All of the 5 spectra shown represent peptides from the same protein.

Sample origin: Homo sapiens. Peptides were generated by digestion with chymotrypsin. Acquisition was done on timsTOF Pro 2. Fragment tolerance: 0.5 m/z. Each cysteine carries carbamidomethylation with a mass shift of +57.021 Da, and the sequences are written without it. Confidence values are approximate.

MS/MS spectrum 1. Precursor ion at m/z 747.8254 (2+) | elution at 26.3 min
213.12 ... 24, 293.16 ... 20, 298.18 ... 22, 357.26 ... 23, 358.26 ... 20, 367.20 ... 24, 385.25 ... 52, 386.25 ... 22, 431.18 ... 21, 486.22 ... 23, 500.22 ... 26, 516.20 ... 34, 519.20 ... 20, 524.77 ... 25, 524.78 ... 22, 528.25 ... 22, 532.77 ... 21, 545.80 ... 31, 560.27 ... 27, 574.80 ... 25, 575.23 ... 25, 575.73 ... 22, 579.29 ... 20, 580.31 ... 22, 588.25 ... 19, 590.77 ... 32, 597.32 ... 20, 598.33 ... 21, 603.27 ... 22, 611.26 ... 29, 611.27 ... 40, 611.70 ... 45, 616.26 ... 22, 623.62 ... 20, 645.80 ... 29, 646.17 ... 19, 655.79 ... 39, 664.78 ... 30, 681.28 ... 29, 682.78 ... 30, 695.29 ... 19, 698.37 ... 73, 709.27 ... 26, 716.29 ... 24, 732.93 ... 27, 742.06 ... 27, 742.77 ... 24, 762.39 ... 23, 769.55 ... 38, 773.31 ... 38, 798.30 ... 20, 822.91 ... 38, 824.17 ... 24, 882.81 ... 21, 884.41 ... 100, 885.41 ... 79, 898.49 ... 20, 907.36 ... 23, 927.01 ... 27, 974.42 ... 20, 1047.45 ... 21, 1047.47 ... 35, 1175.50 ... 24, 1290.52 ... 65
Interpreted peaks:
| m/z | ion |
|---|---|
| 611.27 | y4 |
| 898.49 | y7 |
| 385.25 | b3 |
| 597.32 | b5 |
| 698.37 | b6 |
| 884.41 | b8 |
| 1047.47 | b9 |
| 1175.50 | b10 |
| 588.25 | b10²⁺ |
| 1290.52 | b11 |
| 645.80 | b11²⁺ |
| 431.18 | y3-NH3 |
| 367.20 | b3-H2O |
| 579.29 | b5-H2O |
| 580.31 | b5-NH3 |
| 357.26 | a3 |
| 681.28 | b6-NH3 or y11-H2O²⁺ |
Best hit: DRIPDTGEYQDW - 0.99

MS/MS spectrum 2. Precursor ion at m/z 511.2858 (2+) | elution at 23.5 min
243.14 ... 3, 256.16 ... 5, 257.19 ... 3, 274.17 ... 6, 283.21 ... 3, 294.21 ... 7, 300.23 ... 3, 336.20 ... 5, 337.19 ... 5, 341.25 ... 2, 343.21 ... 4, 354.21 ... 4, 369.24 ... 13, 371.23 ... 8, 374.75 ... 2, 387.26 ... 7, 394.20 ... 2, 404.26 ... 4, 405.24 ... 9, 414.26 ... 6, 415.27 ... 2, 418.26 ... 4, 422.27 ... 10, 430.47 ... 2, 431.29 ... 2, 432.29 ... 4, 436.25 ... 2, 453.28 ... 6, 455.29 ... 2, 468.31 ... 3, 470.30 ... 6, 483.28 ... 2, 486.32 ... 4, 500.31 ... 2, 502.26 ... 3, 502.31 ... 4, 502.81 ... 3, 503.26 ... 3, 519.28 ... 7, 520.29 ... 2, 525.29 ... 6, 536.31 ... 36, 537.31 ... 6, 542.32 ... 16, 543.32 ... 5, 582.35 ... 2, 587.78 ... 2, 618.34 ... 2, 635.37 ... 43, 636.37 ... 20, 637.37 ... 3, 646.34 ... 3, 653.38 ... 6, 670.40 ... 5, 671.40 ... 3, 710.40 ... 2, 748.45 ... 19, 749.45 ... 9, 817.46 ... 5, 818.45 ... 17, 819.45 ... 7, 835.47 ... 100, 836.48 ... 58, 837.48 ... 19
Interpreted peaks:
| m/z | ion |
|---|---|
| 294.21 | y2 |
| 422.27 | y3 |
| 536.31 | y4 |
| 635.37 | y5 |
| 748.45 | y6 |
| 835.47 | y7 |
| 274.17 | b3 |
| 387.26 | b4 |
| 486.32 | b5 |
| 404.26 | y3-H2O |
| 405.24 | y3-NH3 |
| 519.28 | y4-NH3 |
| 618.34 | y5-NH3 |
| 817.46 | y7-H2O |
| 818.45 | y7-NH3 |
| 256.16 | b3-H2O |
| 369.24 | b4-H2O |
| 468.31 | b5-H2O |
| 582.35 | b6-H2O |
| 710.40 | b7-H2O |
| 520.29 | y4-NH3 M+1 |
| 537.31 | y4 M+1 |
| 636.37 | y5 M+1 |
| 749.45 | y6 M+1 |
| 819.45 | y7-NH3 M+1 |
| 836.48 | y7 M+1 |
Best hit: SVSLVNQKF - 0.99

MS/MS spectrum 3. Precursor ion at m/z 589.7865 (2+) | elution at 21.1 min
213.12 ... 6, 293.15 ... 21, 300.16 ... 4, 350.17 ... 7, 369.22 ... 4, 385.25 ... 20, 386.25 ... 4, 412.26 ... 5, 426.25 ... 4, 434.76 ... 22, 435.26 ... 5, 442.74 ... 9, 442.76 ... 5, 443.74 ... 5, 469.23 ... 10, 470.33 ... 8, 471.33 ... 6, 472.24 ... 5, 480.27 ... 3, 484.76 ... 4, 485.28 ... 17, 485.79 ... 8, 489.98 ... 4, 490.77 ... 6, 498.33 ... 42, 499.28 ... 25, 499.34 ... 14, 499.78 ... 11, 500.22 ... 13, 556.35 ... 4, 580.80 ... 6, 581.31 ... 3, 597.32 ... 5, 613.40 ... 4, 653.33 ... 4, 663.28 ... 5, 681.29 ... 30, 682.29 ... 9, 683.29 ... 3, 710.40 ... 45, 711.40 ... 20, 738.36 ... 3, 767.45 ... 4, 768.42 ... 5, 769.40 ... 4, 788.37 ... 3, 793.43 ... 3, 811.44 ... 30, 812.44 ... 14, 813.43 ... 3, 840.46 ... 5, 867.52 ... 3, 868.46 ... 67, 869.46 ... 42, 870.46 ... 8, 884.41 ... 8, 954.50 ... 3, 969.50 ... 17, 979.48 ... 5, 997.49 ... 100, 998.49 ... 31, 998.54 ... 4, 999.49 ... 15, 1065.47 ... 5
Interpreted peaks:
| m/z | ion |
|---|---|
| 469.23 | y4 |
| 681.29 | y6 |
| 1065.47 | y9 |
| 385.25 | b3 |
| 498.33 | b4 |
| 710.40 | b6 |
| 811.44 | b7 |
| 868.46 | b8 |
| 434.76 | b8²⁺ |
| 997.49 | b9 |
| 293.15 | y2-H2O |
| 350.17 | y3-H2O |
| 663.28 | y6-H2O |
| 480.27 | b4-H2O |
| 793.43 | b7-H2O |
| 979.48 | b9-H2O |
| 840.46 | a8 |
| 969.50 | a9 |
| 580.80 | p-H2O²⁺ |
| 386.25 | b3 M+1 |
| 682.29 | y6 M+1 |
| 711.40 | b6 M+1 |
| 812.44 | b7 M+1 |
| 869.46 | b8 M+1 |
| 998.49 | b9 M+1 |
Best hit: LDRIPDTGEY - 0.99

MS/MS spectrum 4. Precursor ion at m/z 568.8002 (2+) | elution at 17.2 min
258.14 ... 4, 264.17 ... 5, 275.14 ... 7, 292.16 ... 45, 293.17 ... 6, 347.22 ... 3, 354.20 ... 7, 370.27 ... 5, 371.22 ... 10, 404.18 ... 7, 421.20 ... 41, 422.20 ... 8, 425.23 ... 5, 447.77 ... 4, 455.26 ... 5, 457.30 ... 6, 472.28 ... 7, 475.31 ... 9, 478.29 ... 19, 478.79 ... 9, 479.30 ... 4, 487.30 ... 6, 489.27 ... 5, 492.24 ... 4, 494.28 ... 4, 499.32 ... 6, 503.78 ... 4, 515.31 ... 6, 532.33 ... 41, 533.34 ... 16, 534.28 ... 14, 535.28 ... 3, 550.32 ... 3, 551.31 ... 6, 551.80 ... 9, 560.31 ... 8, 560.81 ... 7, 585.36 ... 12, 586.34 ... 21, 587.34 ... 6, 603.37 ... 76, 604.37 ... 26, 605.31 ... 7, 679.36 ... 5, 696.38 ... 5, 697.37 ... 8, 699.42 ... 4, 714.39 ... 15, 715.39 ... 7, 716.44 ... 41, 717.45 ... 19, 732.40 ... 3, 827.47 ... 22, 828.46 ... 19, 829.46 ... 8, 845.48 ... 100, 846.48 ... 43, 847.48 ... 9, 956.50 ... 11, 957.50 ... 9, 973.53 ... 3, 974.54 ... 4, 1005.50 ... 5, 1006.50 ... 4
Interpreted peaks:
| m/z | ion |
|---|---|
| 347.22 | y3 |
| 475.31 | y4 |
| 532.33 | y5 |
| 603.37 | y6 |
| 716.44 | y7 |
| 845.48 | y8 |
| 973.53 | y9 |
| 487.30 | y9²⁺ |
| 292.16 | b2 |
| 421.20 | b3 |
| 534.28 | b4 |
| 605.31 | b5 |
| 1005.50 | b9 |
| 457.30 | y4-H2O |
| 515.31 | y5-NH3 |
| 585.36 | y6-H2O |
| 586.34 | y6-NH3 |
| 699.42 | y7-NH3 |
| 827.47 | y8-H2O |
| 956.50 | y9-NH3 |
| 478.29 | y9-H2O²⁺ |
| 275.14 | b2-NH3 |
| 404.18 | b3-NH3 |
| 264.17 | a2 |
| 422.20 | b3 M+1 |
| 533.34 | y5 M+1 |
| 535.28 | b4 M+1 |
| 604.37 | y6 M+1 |
| 717.45 | y7 M+1 |
| 846.48 | y8 M+1 |
Best hit: YQELAGKSQL - 0.99

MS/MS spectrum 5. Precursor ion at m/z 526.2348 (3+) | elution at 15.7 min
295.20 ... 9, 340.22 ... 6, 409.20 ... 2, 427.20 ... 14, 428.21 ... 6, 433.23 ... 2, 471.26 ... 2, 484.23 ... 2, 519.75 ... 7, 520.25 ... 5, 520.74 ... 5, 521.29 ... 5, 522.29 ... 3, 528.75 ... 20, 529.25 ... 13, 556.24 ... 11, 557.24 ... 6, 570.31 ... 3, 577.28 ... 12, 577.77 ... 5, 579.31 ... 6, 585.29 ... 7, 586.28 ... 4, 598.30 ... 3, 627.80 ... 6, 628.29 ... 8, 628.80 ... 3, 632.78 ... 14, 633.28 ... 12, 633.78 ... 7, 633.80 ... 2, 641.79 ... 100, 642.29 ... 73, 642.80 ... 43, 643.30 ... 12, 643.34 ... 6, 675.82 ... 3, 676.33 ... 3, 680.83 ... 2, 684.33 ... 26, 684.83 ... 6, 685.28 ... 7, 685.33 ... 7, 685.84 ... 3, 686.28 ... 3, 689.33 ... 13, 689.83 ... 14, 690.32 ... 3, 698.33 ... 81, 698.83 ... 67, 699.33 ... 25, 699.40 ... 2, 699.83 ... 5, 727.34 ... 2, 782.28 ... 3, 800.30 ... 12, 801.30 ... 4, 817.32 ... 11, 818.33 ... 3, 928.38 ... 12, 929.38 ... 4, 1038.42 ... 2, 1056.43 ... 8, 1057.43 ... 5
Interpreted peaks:
| m/z | ion |
|---|---|
| 295.20 | y2 |
| 521.29 | y4 |
| 427.20 | b4 |
| 556.24 | b5 |
| 800.30 | b7 |
| 928.38 | b8 |
| 1056.43 | b9 |
| 528.75 | b9²⁺ |
| 577.28 | b10²⁺ |
| 698.33 | b12²⁺ |
| 409.20 | b4-H2O |
| 782.28 | b7-H2O |
| 1038.42 | b9-H2O |
| 689.33 | b12-H2O²⁺ |
| 428.21 | b4 M+1 |
| 557.24 | b5 M+1 |
| 801.30 | b7 M+1 |
| 929.38 | b8 M+1 |
| 1057.43 | b9 M+1 |
Best hit: HGTMEEDKQPEIY - 0.99

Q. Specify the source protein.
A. Interphotoreceptor matrix proteoglycan 1 (IMPG1, Q17R60).

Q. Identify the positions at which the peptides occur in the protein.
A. LDRIPDTGEY (114-123), DRIPDTGEYQDW (115-126), SVSLVNQKF (239-247), YQELAGKSQL (259-268), HGTMEEDKQPEIY (337-349).

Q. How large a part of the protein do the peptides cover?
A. 45 out of 797 residues (6%).